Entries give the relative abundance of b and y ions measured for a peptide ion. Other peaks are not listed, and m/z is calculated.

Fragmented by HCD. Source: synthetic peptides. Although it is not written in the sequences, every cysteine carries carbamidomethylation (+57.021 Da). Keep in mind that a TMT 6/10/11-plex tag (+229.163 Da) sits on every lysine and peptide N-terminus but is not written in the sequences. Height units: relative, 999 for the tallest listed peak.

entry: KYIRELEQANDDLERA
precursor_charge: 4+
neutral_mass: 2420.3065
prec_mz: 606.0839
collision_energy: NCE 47
productMz: [246.156, 294.218, 340.564, 375.199, 375.749, 383.578, 432.291, 464.287, 488.283, 506.973, 574.863, 587.428, 603.310, 695.927, 718.337, 759.956, 832.380]
RelativeIntensity: [637, 246, 203, 333, 362, 145, 362, 261, 999, 159, 174, 217, 434, 203, 275, 145, 275]
ion: ["y2", "b1++", "b4+++", "y3", "b2++", "b5+++", "b3++", "b7+++", "y4", "b8+++", "b5++", "b1", "y5", "b7++", "y6", "b8++", "y7"]

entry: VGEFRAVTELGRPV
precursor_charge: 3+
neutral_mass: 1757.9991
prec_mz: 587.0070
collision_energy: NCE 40
productMz: [215.139, 329.239, 371.240, 386.260, 409.740, 428.262, 445.258, 494.793, 515.303, 541.346, 545.316, 549.325, 609.838, 622.859, 662.371, 666.380, 670.388, 687.380, 694.890, 715.891, 771.436, 772.941, 870.504, 941.541]
RelativeIntensity: [879, 200, 20, 140, 310, 170, 40, 40, 999, 410, 80, 30, 579, 709, 150, 230, 190, 50, 330, 210, 509, 40, 190, 250]
ion: ["y2", "b1", "y3", "b2", "b5++", "y4", "b6++", "b7++", "b3", "y5", "b8++", "y10++", "b9++", "y11++", "b4", "b10++", "y6", "y12++", "b11++", "y13++", "y7", "b12++", "y8", "y9"]

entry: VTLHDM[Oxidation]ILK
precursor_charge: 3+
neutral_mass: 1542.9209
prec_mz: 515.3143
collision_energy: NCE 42
productMz: [329.239, 340.718, 376.276, 398.232, 430.286, 471.749, 489.360, 501.286, 543.370, 602.444, 680.429, 795.456, 864.506]
RelativeIntensity: [170, 290, 539, 999, 649, 140, 659, 10, 799, 200, 40, 60, 20]
ion: ["b1", "b4++", "y1", "b5++", "b2", "b6++", "y2", "y6++", "b3", "y3", "b4", "b5", "y5"]

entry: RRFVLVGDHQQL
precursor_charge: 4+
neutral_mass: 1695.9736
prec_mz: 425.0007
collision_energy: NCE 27
productMz: [132.102, 260.160, 263.508, 301.203, 334.225, 388.219, 391.575, 394.758, 437.261, 451.300, 479.947, 500.835, 522.634, 529.345, 586.859, 655.388, 697.326, 719.417]
RelativeIntensity: [120, 20, 30, 80, 90, 140, 509, 10, 360, 110, 480, 20, 340, 20, 999, 380, 20, 90]
ion: ["y1", "y2", "b4+++", "b5+++", "b6+++", "y3", "b8+++", "b4++", "b9+++", "b5++", "b10+++", "b6++", "b11+++", "b7++", "b8++", "b9++", "y6", "b10++"]

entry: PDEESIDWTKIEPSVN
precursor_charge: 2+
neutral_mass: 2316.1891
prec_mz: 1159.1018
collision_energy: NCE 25
productMz: [416.214, 442.250, 545.257, 571.292, 700.335, 787.367, 830.435, 886.977, 900.451, 951.498, 1000.025, 1015.478, 1043.541, 1093.075, 1116.646, 1302.725]
RelativeIntensity: [180, 210, 50, 60, 70, 40, 160, 210, 60, 999, 30, 280, 110, 440, 30, 140]
ion: ["y4", "b2", "y5", "b3", "b4", "b5", "b10++", "b11++", "b6", "b12++", "b13++", "b7", "b14++", "b15++", "y8", "y9"]

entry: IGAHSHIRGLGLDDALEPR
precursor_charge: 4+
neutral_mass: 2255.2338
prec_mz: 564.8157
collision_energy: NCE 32
productMz: [175.119, 257.653, 272.172, 304.690, 343.254, 348.206, 386.895, 400.276, 401.214, 416.735, 424.589, 443.596, 471.313, 481.291, 514.298, 519.633, 521.286, 550.297, 551.328, 557.976, 579.838, 581.655, 585.336, 608.372, 636.380, 664.891, 695.404, 700.362, 712.896, 721.433, 778.947, 781.426, 815.389, 824.942, 832.463, 836.460, 871.979, 928.521, 945.547, 985.495, 1155.600]
RelativeIntensity: [200, 20, 999, 120, 70, 60, 20, 130, 160, 50, 20, 80, 460, 30, 340, 120, 10, 10, 50, 300, 30, 50, 290, 120, 70, 290, 70, 210, 80, 70, 130, 110, 140, 110, 20, 509, 130, 20, 10, 20, 20]
ion: ["y1", "y4++", "y2", "b4++", "b1", "b5++", "b9+++", "b2", "y3", "b6++", "b10+++", "b11+++", "b3", "b12+++", "y4", "b13+++", "y14+++", "y15+++", "b8++", "b14+++", "b9++", "b15+++", "y5", "b4", "b10++", "b11++", "b5", "y6", "y13++", "b12++", "b13++", "y14++", "y7", "y15++", "b6", "b14++", "b15++", "b16++", "b7", "y9", "y11"]

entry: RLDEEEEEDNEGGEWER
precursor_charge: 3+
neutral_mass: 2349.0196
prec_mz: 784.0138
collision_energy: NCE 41
productMz: [175.119, 193.639, 250.181, 304.162, 307.695, 372.216, 386.271, 436.737, 490.241, 499.355, 501.259, 565.780, 614.382, 619.283, 630.301, 676.305, 687.815, 733.326, 743.425, 744.836, 809.358, 837.868, 862.369, 866.379, 872.468, 976.412, 1001.510, 1091.439, 1130.553, 1220.481, 1259.595, 1349.524, 1374.622, 1478.567]
RelativeIntensity: [589, 100, 10, 110, 999, 190, 110, 310, 290, 30, 420, 260, 240, 50, 120, 140, 340, 529, 80, 90, 30, 30, 170, 10, 110, 250, 120, 90, 70, 70, 20, 30, 50, 20]
ion: ["y1", "b1++", "b2++", "y2", "b3++", "b4++", "b1", "b5++", "y3", "b2", "b6++", "b7++", "b3", "y4", "b8++", "y5", "b9++", "y6", "b4", "b10++", "b11++", "b12++", "y7", "b13++", "b5", "y8", "b6", "y9", "b7", "y10", "b8", "y11", "b9", "y12"]

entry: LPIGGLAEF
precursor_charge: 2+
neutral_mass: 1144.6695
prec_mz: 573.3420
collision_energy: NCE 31
productMz: [166.086, 295.129, 343.254, 366.166, 440.307, 553.391, 610.413, 667.434, 780.518, 851.555, 980.598]
RelativeIntensity: [140, 30, 130, 10, 10, 90, 60, 999, 619, 410, 180]
ion: ["y1", "y2", "b1", "y3", "b2", "b3", "b4", "b5", "b6", "b7", "b8"]

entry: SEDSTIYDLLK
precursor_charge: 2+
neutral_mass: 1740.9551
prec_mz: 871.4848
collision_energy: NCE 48
productMz: [317.202, 376.276, 446.245, 489.360, 561.272, 602.444, 648.304, 717.471, 749.352, 862.436, 880.534, 1025.499, 1140.526, 1253.610]
RelativeIntensity: [310, 519, 290, 180, 999, 190, 360, 50, 420, 120, 50, 30, 200, 10]
ion: ["b1", "y1", "b2", "y2", "b3", "y3", "b4", "y4", "b5", "b6", "y5", "b7", "b8", "b9"]

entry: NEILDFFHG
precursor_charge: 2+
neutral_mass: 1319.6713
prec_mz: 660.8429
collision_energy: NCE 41
productMz: [213.098, 344.213, 360.167, 473.256, 507.235, 586.340, 699.424, 814.451, 961.519, 1108.588]
RelativeIntensity: [410, 100, 30, 400, 10, 280, 120, 999, 140, 20]
ion: ["y2", "b1", "y3", "b2", "y4", "b3", "b4", "b5", "b6", "b7"]